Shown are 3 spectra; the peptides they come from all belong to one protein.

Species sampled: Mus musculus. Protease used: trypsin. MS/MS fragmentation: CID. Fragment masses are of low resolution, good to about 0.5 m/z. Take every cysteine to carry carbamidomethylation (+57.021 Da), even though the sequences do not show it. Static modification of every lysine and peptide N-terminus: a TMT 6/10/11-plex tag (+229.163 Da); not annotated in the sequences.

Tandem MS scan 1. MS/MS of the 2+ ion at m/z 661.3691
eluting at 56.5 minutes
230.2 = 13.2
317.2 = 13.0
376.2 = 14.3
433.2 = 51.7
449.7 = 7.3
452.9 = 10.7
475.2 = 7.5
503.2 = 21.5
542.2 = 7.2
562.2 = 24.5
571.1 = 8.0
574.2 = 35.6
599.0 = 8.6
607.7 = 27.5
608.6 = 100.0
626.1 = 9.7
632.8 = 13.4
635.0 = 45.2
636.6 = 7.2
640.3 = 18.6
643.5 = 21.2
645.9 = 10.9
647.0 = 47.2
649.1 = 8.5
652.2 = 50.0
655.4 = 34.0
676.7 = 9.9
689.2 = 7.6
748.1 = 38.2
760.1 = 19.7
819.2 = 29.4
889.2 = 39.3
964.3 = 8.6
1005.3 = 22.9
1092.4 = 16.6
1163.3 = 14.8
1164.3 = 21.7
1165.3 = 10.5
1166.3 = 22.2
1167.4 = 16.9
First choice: SWAWEGK
Conf.: 99%
Alternatives: nothing close
Peak identities: 317.2 = b1; 376.2 = y1; 433.2 = y2; 475.2 = a2; 503.2 = b2; 562.2 = y3; 574.2 = b3; 652.2 = p-H2O++; 748.1 = y4; 760.1 = b4; 819.2 = y5; 889.2 = b5; 1005.3 = y6

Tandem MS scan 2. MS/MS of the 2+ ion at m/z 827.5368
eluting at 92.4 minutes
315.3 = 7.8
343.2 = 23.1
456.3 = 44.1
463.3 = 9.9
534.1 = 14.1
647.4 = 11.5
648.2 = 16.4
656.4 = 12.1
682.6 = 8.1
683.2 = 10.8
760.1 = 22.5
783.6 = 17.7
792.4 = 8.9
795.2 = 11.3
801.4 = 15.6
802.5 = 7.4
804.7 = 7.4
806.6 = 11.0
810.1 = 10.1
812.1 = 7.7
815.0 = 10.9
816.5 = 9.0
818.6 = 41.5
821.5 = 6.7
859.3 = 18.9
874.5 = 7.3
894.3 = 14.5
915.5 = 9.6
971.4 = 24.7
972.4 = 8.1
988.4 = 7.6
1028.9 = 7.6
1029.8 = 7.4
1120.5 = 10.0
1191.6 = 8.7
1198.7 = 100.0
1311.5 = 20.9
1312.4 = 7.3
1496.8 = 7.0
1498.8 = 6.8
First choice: ILPLNNLLASK
Conf.: 99%
Alternatives: nothing close
Peak identities: 315.3 = a1; 343.2 = b1; 456.3 = b2; 463.3 = y2; 534.1 = y3; 647.4 = y4; 648.2 = b4-H2O; 656.4 = y10++; 760.1 = y5; 818.6 = p-H2O++; 874.5 = y6; 894.3 = b6; 971.4 = y7-NH3; 972.4 = y7-NH3 13C; 988.4 = y7; 1120.5 = b8; 1191.6 = b9; 1198.7 = y9; 1311.5 = y10; 1312.4 = y10 13C

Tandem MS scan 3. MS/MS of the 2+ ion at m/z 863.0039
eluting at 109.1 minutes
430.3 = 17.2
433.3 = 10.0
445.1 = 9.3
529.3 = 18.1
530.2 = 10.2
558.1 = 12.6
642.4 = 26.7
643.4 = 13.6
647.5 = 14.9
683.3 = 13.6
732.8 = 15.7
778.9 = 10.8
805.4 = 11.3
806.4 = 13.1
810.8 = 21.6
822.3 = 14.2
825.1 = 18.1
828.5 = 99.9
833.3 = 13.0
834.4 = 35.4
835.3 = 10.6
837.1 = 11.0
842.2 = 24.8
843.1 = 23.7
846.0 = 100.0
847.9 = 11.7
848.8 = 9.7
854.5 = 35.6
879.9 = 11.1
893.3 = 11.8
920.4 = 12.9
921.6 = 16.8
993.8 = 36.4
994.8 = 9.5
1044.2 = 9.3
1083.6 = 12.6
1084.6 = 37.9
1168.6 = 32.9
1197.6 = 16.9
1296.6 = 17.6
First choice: AEVIYSWTLGK
Conf.: 99%
Alternatives: nothing close
Peak identities: 430.3 = b2; 433.3 = y2; 529.3 = b3; 642.4 = b4; 643.4 = b4 13C; 647.5 = y4; 805.4 = b5; 833.3 = y5; 920.4 = y6; 1083.6 = y7

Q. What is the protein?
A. Gamma-aminobutyric acid receptor subunit alpha-3 (Gabra3, P26049).

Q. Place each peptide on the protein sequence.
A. ILPLNNLLASK (135-145), AEVIYSWTLGK (217-227), SWAWEGK (366-372).

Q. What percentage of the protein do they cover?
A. 6% of the sequence (29 out of 492 residues).